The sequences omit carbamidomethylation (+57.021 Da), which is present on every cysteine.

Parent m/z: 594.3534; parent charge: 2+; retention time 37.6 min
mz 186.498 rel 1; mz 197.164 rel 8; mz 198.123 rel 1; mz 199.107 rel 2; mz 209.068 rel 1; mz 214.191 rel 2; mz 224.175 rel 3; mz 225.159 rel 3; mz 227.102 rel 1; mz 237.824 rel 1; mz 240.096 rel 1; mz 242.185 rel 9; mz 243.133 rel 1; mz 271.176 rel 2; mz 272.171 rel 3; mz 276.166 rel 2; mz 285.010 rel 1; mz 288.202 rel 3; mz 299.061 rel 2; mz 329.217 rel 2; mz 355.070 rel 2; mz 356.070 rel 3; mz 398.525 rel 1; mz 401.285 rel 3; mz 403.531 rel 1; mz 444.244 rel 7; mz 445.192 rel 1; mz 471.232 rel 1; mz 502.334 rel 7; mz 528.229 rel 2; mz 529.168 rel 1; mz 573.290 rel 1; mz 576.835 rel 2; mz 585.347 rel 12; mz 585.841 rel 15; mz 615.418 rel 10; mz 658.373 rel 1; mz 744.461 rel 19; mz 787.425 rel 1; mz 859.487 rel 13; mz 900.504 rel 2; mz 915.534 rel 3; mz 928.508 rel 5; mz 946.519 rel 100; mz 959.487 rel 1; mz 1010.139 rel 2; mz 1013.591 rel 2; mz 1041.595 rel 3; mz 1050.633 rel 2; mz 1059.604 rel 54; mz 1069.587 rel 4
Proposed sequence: KLSDELTILR
Match confidence: 99%
Alternative assignments: -
Theoretical neutral mass: 1186.6921 Da | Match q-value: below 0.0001 | Precursor neutral mass: 1186.692 Da | Order not shown by the fragments: none
What each peak is:
* 214.191 = a2
* 224.175 = b2-H2O
* 225.159 = b2-NH3
* 242.185 = b2
* 243.133 = int EL
* 271.176 = y2-NH3
* 288.202 = y2
* 329.217 = b3
* 401.285 = y3
* 444.244 = b4
* 445.192 = int LSDE
* 502.334 = y4
* 573.290 = b5
* 585.347 = precursor-H2O²⁺
* 585.841 = precursor-NH3²⁺
* 615.418 = y5
* 744.461 = y6
* 787.425 = b7
* 859.487 = y7
* 900.504 = b8
* 928.508 = y8-H2O
* 946.519 = y8
* 1013.591 = b9
* 1041.595 = y9-H2O
* 1059.604 = y9

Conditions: Sample from Thermochaetoides thermophila. Recorded for this sample: material: purified mitochondrial complex I. Proteolysis was carried out with trypsin. How were the spectra acquired? On Orbitrap Fusion Lumos, using HCD.